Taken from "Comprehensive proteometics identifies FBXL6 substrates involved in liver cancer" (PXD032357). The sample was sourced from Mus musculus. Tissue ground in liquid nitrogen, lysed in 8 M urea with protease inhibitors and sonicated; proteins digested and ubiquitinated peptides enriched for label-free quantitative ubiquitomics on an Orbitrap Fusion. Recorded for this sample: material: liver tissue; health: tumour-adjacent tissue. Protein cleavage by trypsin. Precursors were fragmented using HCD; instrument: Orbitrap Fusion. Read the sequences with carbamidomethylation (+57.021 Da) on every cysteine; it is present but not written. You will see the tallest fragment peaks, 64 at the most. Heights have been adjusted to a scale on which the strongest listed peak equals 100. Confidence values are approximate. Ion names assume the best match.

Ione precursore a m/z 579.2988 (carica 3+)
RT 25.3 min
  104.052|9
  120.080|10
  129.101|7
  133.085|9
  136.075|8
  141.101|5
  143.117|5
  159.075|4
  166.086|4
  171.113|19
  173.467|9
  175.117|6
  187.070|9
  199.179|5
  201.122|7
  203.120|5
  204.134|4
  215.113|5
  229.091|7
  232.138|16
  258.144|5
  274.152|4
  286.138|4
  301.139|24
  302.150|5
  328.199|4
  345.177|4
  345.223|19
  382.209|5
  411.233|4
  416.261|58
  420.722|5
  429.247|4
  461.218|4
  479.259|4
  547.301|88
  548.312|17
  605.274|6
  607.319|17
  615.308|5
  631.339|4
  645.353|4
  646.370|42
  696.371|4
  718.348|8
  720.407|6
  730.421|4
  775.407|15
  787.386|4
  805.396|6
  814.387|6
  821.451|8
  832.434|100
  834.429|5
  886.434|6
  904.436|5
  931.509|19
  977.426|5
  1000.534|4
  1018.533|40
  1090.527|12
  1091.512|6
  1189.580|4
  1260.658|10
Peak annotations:
832.434 → y8
547.301 → y5
416.261 → y4
646.370 → y6
1018.533 → y10
345.223 → y3
931.509 → y9
171.113 → b2
232.138 → y2
775.407 → y7
1090.527 → b10
1260.658 → y11
187.070 → int GE
104.052 → imm(M)
718.348 → b6
805.396 → b7
886.434 → b8-18
175.117 → y1
258.144 → b3
143.117 → a2
215.113 → y2-17
1000.534 → y10-18
461.218 → int SMK(gg)
787.386 → b7-18
411.233 → int K(gg)SV-18
429.247 → int K(gg)SV
274.152 → y5^2
345.177 → b4
286.138 → int VGE
328.199 → y3-17
696.371 → y12^2
159.075 → int GE-28
1189.580 → b11
Likeliest peptide: IGSSMK(gg)SVGEVMAIGR
Reliability: 99%
Modified residues: a diglycine remnant of ubiquitin on K6 | Formula: C71H126N22O24S2 | Precursor mass error: -0.6 ppm | Bonds covered: 14 of 15 | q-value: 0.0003 | Source protein: Carbamoyl-phosphate synthase [ammonia], mitochondrial (Cps1, Q8C196) | Species: Mus musculus | Observed mass: 1734.875 Da | Order not shown by the fragments: I1-G2